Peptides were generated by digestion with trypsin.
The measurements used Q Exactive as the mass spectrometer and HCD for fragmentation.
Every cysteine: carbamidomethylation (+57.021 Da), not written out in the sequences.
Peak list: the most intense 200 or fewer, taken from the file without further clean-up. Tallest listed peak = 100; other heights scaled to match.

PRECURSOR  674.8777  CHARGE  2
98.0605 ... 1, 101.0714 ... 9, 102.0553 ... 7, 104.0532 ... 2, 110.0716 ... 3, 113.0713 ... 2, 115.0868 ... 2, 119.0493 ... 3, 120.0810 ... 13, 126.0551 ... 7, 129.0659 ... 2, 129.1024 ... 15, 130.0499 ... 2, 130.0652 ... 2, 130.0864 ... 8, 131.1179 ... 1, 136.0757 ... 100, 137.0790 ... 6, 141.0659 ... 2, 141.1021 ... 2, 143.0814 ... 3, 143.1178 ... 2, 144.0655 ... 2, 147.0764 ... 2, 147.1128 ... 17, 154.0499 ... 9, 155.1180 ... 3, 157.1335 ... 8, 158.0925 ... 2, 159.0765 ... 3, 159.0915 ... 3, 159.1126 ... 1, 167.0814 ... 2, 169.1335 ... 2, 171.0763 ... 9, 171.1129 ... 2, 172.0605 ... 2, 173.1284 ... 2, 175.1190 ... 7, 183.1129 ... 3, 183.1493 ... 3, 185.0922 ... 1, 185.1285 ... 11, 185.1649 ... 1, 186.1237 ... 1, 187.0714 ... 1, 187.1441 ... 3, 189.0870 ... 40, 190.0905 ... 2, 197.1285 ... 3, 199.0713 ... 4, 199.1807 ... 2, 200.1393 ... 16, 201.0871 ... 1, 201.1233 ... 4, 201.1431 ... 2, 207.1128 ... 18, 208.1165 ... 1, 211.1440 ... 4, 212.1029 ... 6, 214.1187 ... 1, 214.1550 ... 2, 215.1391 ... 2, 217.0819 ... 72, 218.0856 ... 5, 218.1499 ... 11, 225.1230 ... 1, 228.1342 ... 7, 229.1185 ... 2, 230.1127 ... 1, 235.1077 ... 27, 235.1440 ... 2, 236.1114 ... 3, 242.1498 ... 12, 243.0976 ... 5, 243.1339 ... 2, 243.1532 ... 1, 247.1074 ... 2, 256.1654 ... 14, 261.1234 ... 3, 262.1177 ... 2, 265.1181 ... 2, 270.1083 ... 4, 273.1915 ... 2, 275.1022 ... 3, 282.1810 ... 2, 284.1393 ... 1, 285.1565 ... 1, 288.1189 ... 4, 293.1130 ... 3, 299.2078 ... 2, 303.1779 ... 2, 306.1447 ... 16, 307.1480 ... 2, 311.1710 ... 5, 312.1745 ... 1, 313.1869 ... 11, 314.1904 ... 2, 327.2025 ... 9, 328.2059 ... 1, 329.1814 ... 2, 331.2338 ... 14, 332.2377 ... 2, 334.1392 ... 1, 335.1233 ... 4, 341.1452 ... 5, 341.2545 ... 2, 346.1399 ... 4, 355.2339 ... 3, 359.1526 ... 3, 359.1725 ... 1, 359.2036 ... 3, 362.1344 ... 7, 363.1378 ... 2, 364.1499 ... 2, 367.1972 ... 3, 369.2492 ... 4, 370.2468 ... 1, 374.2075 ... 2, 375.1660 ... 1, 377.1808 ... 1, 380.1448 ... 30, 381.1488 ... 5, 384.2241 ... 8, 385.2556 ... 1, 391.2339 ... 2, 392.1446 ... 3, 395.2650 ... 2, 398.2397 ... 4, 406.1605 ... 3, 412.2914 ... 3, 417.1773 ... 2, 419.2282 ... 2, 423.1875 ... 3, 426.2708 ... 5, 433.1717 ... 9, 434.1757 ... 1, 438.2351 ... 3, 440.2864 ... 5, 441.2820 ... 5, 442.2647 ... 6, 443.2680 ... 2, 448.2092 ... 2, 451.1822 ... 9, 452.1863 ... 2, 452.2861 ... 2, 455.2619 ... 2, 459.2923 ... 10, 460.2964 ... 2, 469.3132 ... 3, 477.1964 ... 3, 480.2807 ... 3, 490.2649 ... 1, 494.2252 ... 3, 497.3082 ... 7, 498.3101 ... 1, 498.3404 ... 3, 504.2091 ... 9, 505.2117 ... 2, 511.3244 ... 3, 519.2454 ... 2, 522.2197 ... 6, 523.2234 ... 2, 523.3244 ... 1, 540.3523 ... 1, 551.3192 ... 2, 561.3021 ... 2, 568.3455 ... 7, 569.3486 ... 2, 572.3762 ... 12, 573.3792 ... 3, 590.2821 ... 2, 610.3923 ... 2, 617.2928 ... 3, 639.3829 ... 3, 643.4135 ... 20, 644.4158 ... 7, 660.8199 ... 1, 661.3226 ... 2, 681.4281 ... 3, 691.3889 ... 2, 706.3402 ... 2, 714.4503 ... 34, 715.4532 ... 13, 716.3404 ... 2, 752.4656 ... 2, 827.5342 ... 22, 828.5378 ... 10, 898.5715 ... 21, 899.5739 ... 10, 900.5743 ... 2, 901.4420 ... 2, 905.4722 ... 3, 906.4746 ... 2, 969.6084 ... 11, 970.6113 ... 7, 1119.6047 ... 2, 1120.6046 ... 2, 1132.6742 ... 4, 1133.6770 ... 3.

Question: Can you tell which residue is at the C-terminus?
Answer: Lysine, symbol K.

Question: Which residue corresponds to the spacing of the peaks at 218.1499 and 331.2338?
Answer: The gap is 113.0839, which matches leucine or isoleucine (L/I), residue mass 113.0841.

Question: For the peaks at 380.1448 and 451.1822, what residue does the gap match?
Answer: Gap 71.0374: alanine (A), residue mass 71.0371.

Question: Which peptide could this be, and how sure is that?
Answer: SEYAALAALQLAK (0.99)

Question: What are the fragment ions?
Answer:
- y1, 147.1128
- y2, 218.1499
- y3, 331.2338
- y4, 459.2923
- y5, 572.3762
- y6, 643.4135
- y7, 714.4503
- y8, 827.5342
- y9, 898.5715
- y10, 969.6084
- y11, 1132.6742
- b2, 217.0819
- b3, 380.1448
- b4, 451.1822
- b5, 522.2197
- b7, 706.3402
- y1-H2O, 129.1024
- y1-NH3, 130.0864
- y2-H2O, 200.1393
- y2-NH3, 201.1233
- y4-H2O, 441.2820
- y4-NH3, 442.2647
- b2-H2O, 199.0713
- b3-H2O, 362.1344
- b4-H2O, 433.1717
- b5-H2O, 504.2091
- b6-H2O, 617.2928
- a2, 189.0870
- a4, 423.1875
- a5, 494.2252
- internal-AA-CO, 115.0868
- internal-AA, 143.0814
- internal-AL-CO, 157.1335
- internal-AL, 185.1285
- internal-YA-CO, 207.1128
- internal-LQ-CO, 214.1550
- internal-YA, 235.1077
- internal-LQ, 242.1498
- internal-AAL, 256.1654
- internal-EY-CO, 265.1181
- internal-EY-H2O, 275.1022
- internal-EY, 293.1130
- internal-YAA, 306.1447
- internal-ALQ, 313.1869
- internal-AALA, 327.2025
- internal-EYA-H2O, 346.1399
- internal-LQL, 355.2339
- internal-EYA, 364.1499
- internal-LAAL, 369.2492
- internal-AALQ, 384.2241
- internal-YAAL, 419.2282
- internal-ALQL, 426.2708
- immonium Q, 101.0714
- immonium E, 102.0553
- immonium Y, 136.0757
- immonium Y isotope, 137.0790
- a2 isotope, 190.0905
- y2-H2O isotope, 201.1431
- internal-YA-CO isotope, 208.1165
- b2 isotope, 218.0856
- internal-YA isotope, 236.1114
- internal-LQ isotope, 243.1532
- internal-YAA isotope, 307.1480
- internal-ALQ isotope, 314.1904
- internal-AALA isotope, 328.2059
- y3 isotope, 332.2377
- b3-H2O isotope, 363.1378
- b3 isotope, 381.1488
- b4-H2O isotope, 434.1757
- y4-NH3 isotope, 443.2680
- b4 isotope, 452.1863
- y4 isotope, 460.2964
- b5-H2O isotope, 505.2117
- b5 isotope, 523.2234
- y5 isotope, 573.3792
- y6 isotope, 644.4158
- y7 isotope, 715.4532
- y8 isotope, 828.5378
- y9 isotope, 899.5739
- y9 2nd isotope, 900.5743
- y10 isotope, 970.6113
- y11 isotope, 1133.6770